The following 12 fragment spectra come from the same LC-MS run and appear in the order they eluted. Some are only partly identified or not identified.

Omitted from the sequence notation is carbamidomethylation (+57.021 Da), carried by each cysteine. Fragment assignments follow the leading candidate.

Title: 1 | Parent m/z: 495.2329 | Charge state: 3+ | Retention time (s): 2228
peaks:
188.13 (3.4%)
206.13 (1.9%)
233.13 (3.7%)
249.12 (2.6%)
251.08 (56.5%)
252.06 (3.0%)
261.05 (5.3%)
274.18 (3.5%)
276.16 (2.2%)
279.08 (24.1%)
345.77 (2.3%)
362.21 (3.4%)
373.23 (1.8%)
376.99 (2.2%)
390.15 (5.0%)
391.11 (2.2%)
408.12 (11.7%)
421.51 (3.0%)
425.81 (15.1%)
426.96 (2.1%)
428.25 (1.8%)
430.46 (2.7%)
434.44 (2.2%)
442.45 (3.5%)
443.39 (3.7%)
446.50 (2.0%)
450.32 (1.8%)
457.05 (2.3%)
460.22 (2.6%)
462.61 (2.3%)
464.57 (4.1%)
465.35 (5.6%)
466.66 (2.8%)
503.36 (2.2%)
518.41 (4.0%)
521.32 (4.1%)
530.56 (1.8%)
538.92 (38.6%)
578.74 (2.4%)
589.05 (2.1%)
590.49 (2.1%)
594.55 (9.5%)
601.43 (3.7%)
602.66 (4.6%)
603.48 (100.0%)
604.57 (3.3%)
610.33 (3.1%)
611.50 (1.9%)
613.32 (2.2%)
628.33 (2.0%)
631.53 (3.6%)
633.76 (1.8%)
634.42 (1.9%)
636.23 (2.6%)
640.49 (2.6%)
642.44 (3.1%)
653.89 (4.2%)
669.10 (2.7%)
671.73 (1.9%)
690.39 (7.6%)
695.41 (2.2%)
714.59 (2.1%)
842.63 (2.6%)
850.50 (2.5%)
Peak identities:
251.08 → a2
279.08 → b2
408.12 → b3
425.81 → y7^2+
518.41 → y4
521.32 → b4
538.92 → y9^2+
594.55 → y10-18^2+
603.48 → y10^2+
690.39 → y6
850.50 → y7
Leading candidate: DYELLCGDNTRK
Probability correct: 0.99
Precursor mass error: -0.3 ppm
Share of listed intensity explained: 65%
Neutral mass: 1482.677 Da
Stretches of unproven order: D1-Y2, G7-D8, N9-K12

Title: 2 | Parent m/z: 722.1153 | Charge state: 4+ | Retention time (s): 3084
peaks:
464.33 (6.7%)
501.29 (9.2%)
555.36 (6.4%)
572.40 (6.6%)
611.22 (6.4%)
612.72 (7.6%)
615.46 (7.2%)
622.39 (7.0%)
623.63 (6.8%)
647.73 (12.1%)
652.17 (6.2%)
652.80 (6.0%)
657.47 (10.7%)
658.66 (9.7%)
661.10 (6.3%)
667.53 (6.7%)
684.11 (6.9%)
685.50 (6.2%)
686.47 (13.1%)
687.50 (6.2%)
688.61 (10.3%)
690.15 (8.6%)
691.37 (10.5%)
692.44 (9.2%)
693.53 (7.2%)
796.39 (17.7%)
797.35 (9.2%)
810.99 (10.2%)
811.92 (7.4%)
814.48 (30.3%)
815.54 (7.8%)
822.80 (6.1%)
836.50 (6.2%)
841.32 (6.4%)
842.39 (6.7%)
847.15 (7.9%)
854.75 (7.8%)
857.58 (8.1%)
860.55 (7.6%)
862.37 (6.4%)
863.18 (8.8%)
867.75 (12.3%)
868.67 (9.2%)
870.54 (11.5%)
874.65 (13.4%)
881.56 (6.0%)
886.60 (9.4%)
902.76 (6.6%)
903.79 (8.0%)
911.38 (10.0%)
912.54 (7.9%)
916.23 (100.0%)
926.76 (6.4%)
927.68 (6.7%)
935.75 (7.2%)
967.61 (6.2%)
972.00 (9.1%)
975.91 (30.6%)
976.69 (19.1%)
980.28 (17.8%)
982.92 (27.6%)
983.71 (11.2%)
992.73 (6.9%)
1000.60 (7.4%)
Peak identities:
501.29 → b5
572.40 → b6
796.39 → b8-18
797.35 → b8-18 iso1
810.99 → y14^2+
814.48 → b8
815.54 → b8 iso1
867.75 → y15^2+
916.23 → y16^2+
980.28 → y17^2+
Leading candidate: TQDGVALEIQPLNSQEGIDSEEKEKK
Probability correct: 0.90
Precursor mass error: +0.7 ppm
Share of listed intensity explained: 31%
Neutral mass: 2884.432 Da
Stretches of unproven order: T1-V5, L7-E8, N13-K26

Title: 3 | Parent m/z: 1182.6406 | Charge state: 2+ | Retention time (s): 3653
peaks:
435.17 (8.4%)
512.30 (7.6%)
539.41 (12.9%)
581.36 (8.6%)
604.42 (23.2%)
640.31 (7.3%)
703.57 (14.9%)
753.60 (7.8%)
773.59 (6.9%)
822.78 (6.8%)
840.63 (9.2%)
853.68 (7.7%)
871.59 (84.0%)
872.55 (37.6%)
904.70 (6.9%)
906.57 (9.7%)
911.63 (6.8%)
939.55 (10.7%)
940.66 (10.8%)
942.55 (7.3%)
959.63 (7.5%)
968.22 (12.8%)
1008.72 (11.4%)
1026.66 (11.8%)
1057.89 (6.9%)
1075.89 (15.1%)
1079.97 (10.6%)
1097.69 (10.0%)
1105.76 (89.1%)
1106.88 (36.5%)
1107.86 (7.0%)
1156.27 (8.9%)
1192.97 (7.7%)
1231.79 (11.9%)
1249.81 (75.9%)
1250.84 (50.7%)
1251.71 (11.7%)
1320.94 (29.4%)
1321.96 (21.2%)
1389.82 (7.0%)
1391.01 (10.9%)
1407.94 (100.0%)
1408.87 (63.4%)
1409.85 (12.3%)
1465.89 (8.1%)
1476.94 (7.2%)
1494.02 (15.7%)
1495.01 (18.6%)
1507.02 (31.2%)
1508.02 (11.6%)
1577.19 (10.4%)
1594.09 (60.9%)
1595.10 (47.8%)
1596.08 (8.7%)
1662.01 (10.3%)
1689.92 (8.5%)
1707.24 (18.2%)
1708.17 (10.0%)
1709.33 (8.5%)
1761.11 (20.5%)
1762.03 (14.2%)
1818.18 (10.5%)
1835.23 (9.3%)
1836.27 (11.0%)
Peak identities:
512.30 → b5-18
604.42 → y6
703.57 → y7
753.60 → b7-18
822.78 → b17-18^2+
840.63 → b8-18
853.68 → y9-18
871.59 → y9
872.55 → y9 iso1
939.55 → b9-18
940.66 → b9-17
1008.72 → y10
1026.66 → b10-18
1075.89 → y22^2+
1097.69 → b11-18
1105.76 → y11
1106.88 → y11 iso1
1192.97 → y12
1231.79 → a13 or y13-18
1249.81 → y13
1250.84 → y13 iso1
1320.94 → y14
1321.96 → y14 iso1
1389.82 → y15-18
1391.01 → y15-17
1407.94 → y15
1408.87 → y15 iso1
1476.94 → b15-17
1494.02 → b15
1507.02 → y16
1508.02 → y16 iso1
1594.09 → y17
1595.10 → y17 iso1
1662.01 → b17
1707.24 → y18
1708.17 → y18 iso1
1761.11 → b18
1762.03 → b18 iso1
1818.18 → b19 or y19-17
1835.23 → y19
1836.27 → y19 iso1
Leading candidate: TISEVQLSVSAGSPHPAVGSLTVK
Probability correct: 0.99
Precursor mass error: -1.3 ppm
Share of listed intensity explained: 83%
Neutral mass: 2363.267 Da
Stretches of unproven order: T1-I2, S3-V5, P16-A17, G19-K24

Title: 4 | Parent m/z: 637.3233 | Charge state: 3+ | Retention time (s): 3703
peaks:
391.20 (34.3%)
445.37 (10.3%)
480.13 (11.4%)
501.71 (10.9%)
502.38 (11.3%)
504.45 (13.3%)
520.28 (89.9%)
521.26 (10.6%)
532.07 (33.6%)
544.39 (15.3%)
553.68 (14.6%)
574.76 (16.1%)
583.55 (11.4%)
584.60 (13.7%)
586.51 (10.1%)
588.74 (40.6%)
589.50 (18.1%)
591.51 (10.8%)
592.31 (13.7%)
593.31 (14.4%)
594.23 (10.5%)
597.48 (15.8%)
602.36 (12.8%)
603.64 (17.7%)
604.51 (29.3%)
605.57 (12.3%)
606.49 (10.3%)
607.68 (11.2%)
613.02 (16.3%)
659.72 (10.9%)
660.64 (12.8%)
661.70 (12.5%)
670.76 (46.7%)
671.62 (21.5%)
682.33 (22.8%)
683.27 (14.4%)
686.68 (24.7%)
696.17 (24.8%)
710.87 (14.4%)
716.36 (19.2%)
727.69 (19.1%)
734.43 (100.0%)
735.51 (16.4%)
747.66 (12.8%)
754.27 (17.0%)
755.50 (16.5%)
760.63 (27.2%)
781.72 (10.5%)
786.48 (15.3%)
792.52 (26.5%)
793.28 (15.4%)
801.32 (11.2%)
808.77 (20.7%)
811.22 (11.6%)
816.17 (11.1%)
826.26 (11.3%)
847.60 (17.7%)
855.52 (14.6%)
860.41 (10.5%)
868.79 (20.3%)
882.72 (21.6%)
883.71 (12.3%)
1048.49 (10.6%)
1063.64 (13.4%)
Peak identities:
391.20 → y3
504.45 → b4
520.28 → y4
521.26 → y4 iso1
532.07 → b9^2+
588.74 → b10^2+ or y15^3+
696.17 → b12^2+
734.43 → y6
735.51 → y6 iso1
760.63 → b13^2+
847.60 → y7
868.79 → b15^2+
1063.64 → b9
Leading candidate: FVKEPAFEDITLESER
Probability correct: 0.70
Neutral mass: 1908.948 Da

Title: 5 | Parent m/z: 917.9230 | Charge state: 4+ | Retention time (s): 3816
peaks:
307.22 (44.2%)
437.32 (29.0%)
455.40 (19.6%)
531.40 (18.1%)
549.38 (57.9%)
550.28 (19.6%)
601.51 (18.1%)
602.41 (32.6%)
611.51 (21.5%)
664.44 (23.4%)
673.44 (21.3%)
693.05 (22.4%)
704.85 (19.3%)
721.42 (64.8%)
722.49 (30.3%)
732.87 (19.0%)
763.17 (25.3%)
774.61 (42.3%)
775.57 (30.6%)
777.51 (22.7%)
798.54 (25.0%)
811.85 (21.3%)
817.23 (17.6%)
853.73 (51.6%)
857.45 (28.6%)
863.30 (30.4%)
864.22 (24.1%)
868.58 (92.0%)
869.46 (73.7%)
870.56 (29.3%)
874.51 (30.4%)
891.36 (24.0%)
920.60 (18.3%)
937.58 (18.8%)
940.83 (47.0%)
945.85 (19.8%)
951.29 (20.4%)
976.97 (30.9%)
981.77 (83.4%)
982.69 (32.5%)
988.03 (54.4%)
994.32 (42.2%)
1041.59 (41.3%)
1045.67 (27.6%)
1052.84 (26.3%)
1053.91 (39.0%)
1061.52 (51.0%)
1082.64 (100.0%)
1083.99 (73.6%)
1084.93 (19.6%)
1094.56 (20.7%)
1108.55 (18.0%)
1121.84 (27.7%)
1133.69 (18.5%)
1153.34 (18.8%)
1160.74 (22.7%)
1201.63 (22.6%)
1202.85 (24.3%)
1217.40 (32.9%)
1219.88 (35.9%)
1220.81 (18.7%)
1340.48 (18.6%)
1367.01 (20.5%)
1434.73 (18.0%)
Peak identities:
307.22 → y2
455.40 → b4-18
531.40 → y4-18
549.38 → y4
550.28 → y4 iso1
602.41 → b5-18
664.44 → y5
673.44 → b6-18
721.42 → y6
722.49 → y6 iso1
774.61 → y13^2+
863.30 → b23^3+
868.58 → y7
920.60 → b8
940.83 → y16^2+
981.77 → y8
982.69 → y8 iso1
1061.52 → b19^2+
1082.64 → y9
1083.99 → b29^3+
1121.84 → b30^3+
Leading candidate: ELTEFAKTCVADESHAGCDKSLHTLFGDELCK
Probability correct: 0.90
Precursor mass error: +1.0 ppm
Share of listed intensity explained: 44%
Neutral mass: 3667.663 Da
Stretches of unproven order: E1-T8, C9-A16, G17-D19, K20-H23, C31-K32

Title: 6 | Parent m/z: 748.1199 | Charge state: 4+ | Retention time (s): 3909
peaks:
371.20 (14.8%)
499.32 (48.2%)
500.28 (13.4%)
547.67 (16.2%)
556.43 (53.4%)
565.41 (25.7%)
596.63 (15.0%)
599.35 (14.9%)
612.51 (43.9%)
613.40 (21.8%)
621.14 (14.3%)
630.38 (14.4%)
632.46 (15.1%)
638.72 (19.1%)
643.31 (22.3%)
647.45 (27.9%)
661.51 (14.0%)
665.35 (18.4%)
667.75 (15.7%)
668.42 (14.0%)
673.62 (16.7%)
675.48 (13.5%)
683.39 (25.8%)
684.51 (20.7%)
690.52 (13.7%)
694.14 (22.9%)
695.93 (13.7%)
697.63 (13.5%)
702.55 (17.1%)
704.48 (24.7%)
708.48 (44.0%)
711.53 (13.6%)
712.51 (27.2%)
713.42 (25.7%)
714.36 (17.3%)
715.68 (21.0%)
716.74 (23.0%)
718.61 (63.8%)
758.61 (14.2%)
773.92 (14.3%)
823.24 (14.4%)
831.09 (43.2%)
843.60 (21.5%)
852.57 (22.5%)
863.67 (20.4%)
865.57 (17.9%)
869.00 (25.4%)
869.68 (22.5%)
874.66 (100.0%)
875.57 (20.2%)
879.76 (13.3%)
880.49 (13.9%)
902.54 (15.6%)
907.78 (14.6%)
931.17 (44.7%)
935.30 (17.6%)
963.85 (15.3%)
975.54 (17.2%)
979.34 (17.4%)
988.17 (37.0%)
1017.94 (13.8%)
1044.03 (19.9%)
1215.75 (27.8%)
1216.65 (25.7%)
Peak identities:
499.32 → b4-18 or b8-18^2+
565.41 → b9^2+
630.38 → b5
773.92 → y13^2+
831.09 → y14^2+
843.60 → y7
874.66 → y15^2+
931.17 → y16^2+
988.17 → y17^2+
1215.75 → y10
1216.65 → y10 iso1
Leading candidate: ELHHLQEQNLSNAFLDKEEFYIGSK
Probability correct: 0.99
Precursor mass error: -3.8 ppm
Share of listed intensity explained: 27%
Neutral mass: 2988.450 Da
Stretches of unproven order: E1-L5, Q6-Q8, A13-L15, D16-E18, E19-K25

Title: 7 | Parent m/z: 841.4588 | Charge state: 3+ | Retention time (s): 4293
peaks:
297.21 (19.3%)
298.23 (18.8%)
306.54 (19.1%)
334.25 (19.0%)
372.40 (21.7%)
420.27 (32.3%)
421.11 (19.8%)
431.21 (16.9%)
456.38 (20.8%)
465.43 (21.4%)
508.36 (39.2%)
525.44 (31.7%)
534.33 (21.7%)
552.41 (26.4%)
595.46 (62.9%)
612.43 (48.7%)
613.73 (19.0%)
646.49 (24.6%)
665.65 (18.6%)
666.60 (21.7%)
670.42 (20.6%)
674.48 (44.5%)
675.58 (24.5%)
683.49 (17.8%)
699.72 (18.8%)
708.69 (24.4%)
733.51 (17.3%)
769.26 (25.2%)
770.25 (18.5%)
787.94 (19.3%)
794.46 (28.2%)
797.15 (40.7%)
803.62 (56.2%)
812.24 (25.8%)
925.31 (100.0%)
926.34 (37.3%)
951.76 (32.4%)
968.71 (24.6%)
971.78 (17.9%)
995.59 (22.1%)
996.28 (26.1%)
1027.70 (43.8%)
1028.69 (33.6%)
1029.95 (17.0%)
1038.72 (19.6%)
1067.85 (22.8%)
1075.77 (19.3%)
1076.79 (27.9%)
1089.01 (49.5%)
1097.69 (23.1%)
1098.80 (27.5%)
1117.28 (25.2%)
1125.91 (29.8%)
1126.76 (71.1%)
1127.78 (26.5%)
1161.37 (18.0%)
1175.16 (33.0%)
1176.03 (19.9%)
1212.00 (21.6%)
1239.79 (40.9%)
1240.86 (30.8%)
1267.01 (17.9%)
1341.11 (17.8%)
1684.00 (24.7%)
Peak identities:
420.27 → y7^2+
431.21 → b4
508.36 → y4-17
525.44 → y4
595.46 → y5-17
612.43 → y5
646.49 → a6
674.48 → b6
675.58 → b6 iso1
925.31 → y17^2+
968.71 → y8
1027.70 → b10
1028.69 → b10 iso1
1126.76 → b11
1127.78 → b11 iso1
1239.79 → b12
1240.86 → b12 iso1
1684.00 → b16
Leading candidate: DTLTSRPAQGVITTLENISPPRR
Probability correct: 0.90
Precursor mass error: -2.6 ppm
Share of listed intensity explained: 39%
Neutral mass: 2521.355 Da
Stretches of unproven order: D1-T4, S5-R6, P7-G10, T13-L15, N17-I18, P20-R23

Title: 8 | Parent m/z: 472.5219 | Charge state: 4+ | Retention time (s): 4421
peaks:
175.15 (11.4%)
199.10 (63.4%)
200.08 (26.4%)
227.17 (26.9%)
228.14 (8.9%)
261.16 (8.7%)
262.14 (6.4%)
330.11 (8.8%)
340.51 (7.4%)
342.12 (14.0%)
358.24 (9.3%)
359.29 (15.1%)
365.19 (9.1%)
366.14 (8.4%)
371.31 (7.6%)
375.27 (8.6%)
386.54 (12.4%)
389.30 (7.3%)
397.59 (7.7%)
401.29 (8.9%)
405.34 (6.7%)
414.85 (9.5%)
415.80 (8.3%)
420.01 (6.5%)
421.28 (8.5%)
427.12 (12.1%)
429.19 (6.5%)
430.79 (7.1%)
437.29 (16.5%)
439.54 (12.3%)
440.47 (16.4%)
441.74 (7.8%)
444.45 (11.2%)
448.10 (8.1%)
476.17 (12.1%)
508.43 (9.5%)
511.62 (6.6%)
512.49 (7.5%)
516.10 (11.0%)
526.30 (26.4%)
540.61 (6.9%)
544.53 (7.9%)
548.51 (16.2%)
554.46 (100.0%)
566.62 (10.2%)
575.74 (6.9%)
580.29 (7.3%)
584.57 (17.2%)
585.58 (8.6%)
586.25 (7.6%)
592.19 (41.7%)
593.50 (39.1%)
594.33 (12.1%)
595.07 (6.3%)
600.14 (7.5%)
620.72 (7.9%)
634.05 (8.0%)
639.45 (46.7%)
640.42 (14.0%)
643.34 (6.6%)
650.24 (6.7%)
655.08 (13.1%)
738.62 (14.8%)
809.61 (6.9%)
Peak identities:
199.10 → a2
227.17 → b2
342.12 → b3
405.34 → y7^2+
437.29 → b4-18
526.30 → y4
554.46 → y15^3+
592.19 → y16^3+ or b5
639.45 → y5
640.42 → y5 iso1
738.62 → y6
809.61 → y7
Leading candidate: LIDLHTNVATAVLEHIK
Probability correct: 0.90
Precursor mass error: -2.1 ppm
Share of listed intensity explained: 42%
Neutral mass: 1886.058 Da
Stretches of unproven order: L4-T10, E14-K17

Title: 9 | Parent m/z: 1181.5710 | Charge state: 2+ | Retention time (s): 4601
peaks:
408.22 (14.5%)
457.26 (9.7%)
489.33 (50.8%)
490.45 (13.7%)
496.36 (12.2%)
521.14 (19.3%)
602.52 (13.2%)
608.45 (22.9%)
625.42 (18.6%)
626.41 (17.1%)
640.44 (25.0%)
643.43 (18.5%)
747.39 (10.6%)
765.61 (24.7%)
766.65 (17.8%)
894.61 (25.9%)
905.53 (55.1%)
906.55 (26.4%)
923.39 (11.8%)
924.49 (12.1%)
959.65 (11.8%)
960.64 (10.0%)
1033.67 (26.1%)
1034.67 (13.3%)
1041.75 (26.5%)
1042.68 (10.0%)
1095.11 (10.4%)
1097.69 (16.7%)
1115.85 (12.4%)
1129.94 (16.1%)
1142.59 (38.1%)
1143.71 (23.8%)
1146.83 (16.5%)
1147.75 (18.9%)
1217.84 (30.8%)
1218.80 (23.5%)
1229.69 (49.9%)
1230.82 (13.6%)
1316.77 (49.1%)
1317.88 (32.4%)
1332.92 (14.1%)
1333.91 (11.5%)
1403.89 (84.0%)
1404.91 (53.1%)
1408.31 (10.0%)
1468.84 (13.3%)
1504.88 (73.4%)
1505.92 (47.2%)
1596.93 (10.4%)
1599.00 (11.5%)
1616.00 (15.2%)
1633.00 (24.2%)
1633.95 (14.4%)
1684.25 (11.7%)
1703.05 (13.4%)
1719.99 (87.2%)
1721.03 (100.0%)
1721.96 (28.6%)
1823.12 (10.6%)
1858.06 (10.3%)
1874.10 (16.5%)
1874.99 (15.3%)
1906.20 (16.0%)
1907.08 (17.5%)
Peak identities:
457.26 → b4
489.33 → y4
490.45 → y4 iso1
602.52 → y5
625.42 → b6-18
643.43 → b6
765.61 → y6
894.61 → y7
959.65 → b9
1041.75 → y8
1042.68 → y8 iso1
1142.59 → y9
1143.71 → y9 iso1
1229.69 → y10
1230.82 → y10 iso1
1316.77 → y11
1317.88 → y11 iso1
1403.89 → y12
1404.91 → y12 iso1
1468.84 → b14
1504.88 → y13
1505.92 → y13 iso1
1633.00 → y14
1633.95 → y14 iso1
1719.99 → y15
1721.03 → y15 iso1
1874.10 → b17
1874.99 → b17 iso1
1906.20 → y17
1907.08 → y17 iso1
Leading candidate: NNVESVSQTSSSTFEYITQLK
Probability correct: 0.99
Precursor mass error: -2.6 ppm
Share of listed intensity explained: 63%
Neutral mass: 2361.127 Da
Stretches of unproven order: N1-E4, S5-V6, T18-K21

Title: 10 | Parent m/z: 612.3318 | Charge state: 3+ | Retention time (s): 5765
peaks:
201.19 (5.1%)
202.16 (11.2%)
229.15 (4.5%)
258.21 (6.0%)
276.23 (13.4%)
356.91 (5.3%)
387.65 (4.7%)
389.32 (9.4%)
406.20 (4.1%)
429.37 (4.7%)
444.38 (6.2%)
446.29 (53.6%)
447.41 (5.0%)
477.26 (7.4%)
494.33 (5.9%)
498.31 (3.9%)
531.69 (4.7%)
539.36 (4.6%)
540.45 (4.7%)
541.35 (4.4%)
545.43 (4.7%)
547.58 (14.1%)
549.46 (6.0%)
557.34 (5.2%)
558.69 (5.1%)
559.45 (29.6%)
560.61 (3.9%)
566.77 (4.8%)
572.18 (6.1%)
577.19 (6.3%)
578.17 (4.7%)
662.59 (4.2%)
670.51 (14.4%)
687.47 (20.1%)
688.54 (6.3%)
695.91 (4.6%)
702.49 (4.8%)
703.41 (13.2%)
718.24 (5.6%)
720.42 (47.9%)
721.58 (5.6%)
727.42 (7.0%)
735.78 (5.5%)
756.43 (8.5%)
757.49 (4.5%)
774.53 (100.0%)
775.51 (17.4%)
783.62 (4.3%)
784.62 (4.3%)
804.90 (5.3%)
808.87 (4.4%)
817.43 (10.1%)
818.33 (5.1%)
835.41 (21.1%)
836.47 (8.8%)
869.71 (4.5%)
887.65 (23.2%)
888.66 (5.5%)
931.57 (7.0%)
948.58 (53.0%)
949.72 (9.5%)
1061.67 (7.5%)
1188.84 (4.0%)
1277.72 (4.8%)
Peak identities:
202.16 → b2
258.21 → y2-18
276.23 → y2
389.32 → y3
429.37 → y4-17
444.38 → y8^2+
446.29 → y4
447.41 → y4 iso1
477.26 → b4-17
494.33 → b4
559.45 → y5
560.61 → y5 iso1
670.51 → y6-17
687.47 → y6
688.54 → y6 iso1
702.49 → b6-18
703.41 → b6-17
720.42 → b6
721.58 → b6 iso1
756.43 → y7-18
774.53 → y7
775.51 → y7 iso1
817.43 → b7-18 or y14^2+
835.41 → b7
836.47 → b7 iso1
887.65 → y8
888.66 → y8 iso1
948.58 → b8
949.72 → b8 iso1
1061.67 → b9
Leading candidate: SNYELIDILSQLGIEK
Probability correct: 0.99
Precursor mass error: +0.6 ppm
Share of listed intensity explained: 75%
Neutral mass: 1833.974 Da
Stretches of unproven order: S1-N2, Y3-E4, E15-K16

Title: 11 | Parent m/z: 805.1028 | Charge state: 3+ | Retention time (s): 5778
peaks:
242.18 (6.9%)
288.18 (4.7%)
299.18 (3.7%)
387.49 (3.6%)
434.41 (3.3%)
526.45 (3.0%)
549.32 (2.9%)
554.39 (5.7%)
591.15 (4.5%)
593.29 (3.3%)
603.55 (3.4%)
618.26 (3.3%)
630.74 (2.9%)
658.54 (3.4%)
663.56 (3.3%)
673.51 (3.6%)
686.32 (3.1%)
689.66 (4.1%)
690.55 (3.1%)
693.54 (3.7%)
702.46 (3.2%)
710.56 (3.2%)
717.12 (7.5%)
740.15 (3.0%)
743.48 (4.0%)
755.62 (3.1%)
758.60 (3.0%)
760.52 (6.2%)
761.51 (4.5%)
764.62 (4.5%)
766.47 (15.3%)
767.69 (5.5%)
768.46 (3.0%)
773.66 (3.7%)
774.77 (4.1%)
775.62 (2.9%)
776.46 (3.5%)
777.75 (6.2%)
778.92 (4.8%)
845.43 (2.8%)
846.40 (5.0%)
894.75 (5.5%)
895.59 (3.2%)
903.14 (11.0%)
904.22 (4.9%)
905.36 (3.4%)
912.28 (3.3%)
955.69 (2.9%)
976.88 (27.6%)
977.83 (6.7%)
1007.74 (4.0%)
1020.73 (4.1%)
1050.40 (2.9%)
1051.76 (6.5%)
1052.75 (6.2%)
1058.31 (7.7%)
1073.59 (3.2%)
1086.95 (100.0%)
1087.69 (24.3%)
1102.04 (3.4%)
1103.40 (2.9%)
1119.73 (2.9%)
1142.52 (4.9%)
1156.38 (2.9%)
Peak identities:
242.18 → b2
299.18 → b3
554.39 → y4
717.12 → y12^2+
766.47 → y6
903.14 → y15^2+
976.88 → y16^2+
1007.74 → y8
1058.31 → y17^2+
1086.95 → y18^2+
Leading candidate: IQGYFDAWQALLLKPDIFFK
Probability correct: 0.99
Precursor mass error: -0.7 ppm
Share of listed intensity explained: 45%
Neutral mass: 2412.287 Da
Stretches of unproven order: I1-Q2, D6-W8, Q9-L12, L13-K14, P15-D16, I17-K20

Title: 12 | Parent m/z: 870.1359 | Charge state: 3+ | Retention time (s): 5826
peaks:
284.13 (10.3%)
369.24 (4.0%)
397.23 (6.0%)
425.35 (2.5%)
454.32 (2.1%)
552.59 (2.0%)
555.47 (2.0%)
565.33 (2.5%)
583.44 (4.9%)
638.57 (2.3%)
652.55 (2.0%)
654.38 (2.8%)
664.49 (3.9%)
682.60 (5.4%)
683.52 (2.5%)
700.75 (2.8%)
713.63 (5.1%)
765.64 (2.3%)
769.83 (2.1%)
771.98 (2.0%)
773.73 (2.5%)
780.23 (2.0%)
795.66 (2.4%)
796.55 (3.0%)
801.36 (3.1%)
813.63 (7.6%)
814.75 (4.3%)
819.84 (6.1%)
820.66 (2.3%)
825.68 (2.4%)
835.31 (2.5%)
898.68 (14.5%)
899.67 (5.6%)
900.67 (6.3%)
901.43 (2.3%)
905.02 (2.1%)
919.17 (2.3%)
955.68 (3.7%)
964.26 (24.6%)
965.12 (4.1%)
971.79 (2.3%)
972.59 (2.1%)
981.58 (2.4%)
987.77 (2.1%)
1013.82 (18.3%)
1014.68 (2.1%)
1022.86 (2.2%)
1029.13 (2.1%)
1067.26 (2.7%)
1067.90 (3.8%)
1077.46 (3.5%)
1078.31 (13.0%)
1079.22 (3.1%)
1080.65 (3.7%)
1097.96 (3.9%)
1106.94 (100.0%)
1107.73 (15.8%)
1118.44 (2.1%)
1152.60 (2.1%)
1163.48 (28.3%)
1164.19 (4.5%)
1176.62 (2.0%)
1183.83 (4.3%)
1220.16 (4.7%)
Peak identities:
284.13 → b3
454.32 → b5
583.44 → b6
682.60 → b7
683.52 → b7 iso1
813.63 → b8
814.75 → b8 iso1
898.68 → y17^2+ or b18-18^2+
900.67 → b9
964.26 → y18^2+
971.79 → b10
1013.82 → y19^2+
1078.31 → y20^2+
1080.65 → y10
1106.94 → y21^2+
1163.48 → y22^2+
1183.83 → b12
Leading candidate: GLLIGEVMSAVLSEEGIDSLTHLPK
Probability correct: 0.99
Precursor mass error: +1.1 ppm
Share of listed intensity explained: 62%
Neutral mass: 2607.386 Da
Stretches of unproven order: G1-L3, V11-L12, S13-E15, G16-K25

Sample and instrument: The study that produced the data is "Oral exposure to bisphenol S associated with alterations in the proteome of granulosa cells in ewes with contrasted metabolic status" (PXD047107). The sample comes from Ovis aries. Granulosa cells lysed in SDS buffer; 50 µg protein run on SDS-PAGE, cut into 4 strips, in-gel reduced, alkylated, trypsin digested, C18 cleaned; nanoLC (C18, 90 min gradient) on LTQ Orbitrap Velos Pro, positive DDA top-20 CID. Experimental condition: strain: Ile-de-France; material: granulosa cells from preovulatory follicles; fraction: gel band 1. The proteins had been digested by trypsin. Acquisition was done on LTQ Orbitrap Velos. Low-resolution MS/MS; allow 0.5 m/z on fragment masses.